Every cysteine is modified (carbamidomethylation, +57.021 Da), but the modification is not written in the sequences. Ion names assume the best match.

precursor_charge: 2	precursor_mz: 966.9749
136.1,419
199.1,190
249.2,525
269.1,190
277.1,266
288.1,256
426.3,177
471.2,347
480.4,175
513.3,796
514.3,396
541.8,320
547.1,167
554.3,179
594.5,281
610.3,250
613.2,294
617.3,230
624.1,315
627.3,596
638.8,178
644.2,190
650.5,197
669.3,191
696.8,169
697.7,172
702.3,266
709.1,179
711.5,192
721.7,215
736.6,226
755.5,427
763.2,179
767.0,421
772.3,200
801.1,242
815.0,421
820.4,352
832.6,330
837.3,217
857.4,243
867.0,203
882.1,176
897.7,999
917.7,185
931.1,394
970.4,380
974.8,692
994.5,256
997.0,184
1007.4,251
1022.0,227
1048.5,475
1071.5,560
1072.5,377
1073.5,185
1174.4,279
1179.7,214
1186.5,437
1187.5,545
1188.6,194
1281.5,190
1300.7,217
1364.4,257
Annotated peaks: 249.2 a2, 277.1 b2, 288.1 y2, 513.3 y4, 610.3 y5-NH3, 617.3 b6-NH3, 627.3 y5, 650.5 y11(2+), 755.5 y6, 970.4 y8, 1071.5 y9, 1072.5 y9 isotope, 1186.5 y10
Interpretation: YLAGDNLDTNTQNPQIR
Posterior probability: 99%
Modified residues: none | Monoisotopic mass: 1931.9337 Da | Precursor mass error: +0.8 ppm | Bonds covered: 9 of 16 | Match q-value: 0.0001 | Source protein: Sucraseferredoxin-like (Tery_3033, Q10ZZ0) | Protein positions: 116-132 | Species: Trichodesmium erythraeum | Order not fixed by the main ion series: Y1-L2, A3-N6, N10-T11, P14-Q15, I16-R17

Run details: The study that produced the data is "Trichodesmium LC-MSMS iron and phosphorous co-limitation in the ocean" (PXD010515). Origin (species): Trichodesmium erythraeum IMS101. Sample conditions: strain: IMS101. The proteins underwent trypsin digestion. Instrument = Orbitrap Fusion. Low-resolution MS/MS; allow 0.5 m/z on fragment masses.